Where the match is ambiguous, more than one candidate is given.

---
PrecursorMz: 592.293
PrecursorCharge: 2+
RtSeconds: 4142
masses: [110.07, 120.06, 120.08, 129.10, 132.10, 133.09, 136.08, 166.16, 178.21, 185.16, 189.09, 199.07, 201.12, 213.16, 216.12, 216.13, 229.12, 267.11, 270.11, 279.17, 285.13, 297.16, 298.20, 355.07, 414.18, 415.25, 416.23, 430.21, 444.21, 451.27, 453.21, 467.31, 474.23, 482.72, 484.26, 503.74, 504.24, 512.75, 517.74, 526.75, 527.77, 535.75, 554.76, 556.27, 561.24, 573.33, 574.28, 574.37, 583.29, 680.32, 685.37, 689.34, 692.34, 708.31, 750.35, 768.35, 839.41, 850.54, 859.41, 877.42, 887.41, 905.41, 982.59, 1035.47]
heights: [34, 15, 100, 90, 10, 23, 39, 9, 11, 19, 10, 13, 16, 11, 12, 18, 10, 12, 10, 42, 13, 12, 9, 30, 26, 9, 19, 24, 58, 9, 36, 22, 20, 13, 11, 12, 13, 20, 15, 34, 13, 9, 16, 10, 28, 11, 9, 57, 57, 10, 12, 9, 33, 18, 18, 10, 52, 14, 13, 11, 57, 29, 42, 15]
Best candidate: ESKFFEHFI
Confidence: secure
Runners-up: none
PTMs: none | Chemical formula: C58H78N12O15 | Matched intensity: 53% | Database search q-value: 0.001 | From protein: Ubiquitin thioesterase OTUB1 (OTUB1, Q96FW1) | Location: 186-194 | Species: Homo sapiens | Measured neutral mass: 1182.571 Da | Order not fixed by the main ion series: F5-E6
Marked peaks: [(132.10, "y1"), (279.17, "y2"), (416.23, "y3"), (692.34, "y5"), (839.41, "y6"), (484.26, "y7++"), (527.77, "y8++"), (768.35, "b6"), (905.41, "b7"), (453.21, "b7++"), (526.75, "b8++"), (199.07, "b2-H2O"), (474.23, "b4-H2O"), (750.35, "b6-H2O"), (887.41, "b7-H2O"), (444.21, "b7-H2O++"), (517.74, "b8-H2O++"), (189.09, "a2"), (877.42, "a7"), (583.29, "precursor-H2O++"), (216.13, "int. SK"), (267.11, "int. EH"), (285.13, "int. HF"), (414.18, "int. FEH"), (561.24, "int. FFEH"), (110.07, "imm H"), (120.08, "imm F")]

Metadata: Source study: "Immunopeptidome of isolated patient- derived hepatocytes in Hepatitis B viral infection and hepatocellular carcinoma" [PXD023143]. Sampled organism(s): Homo sapiens. Proteolytic digestion was not part of the sample preparation. Spectra were recorded on Orbitrap Fusion Lumos using HCD fragmentation.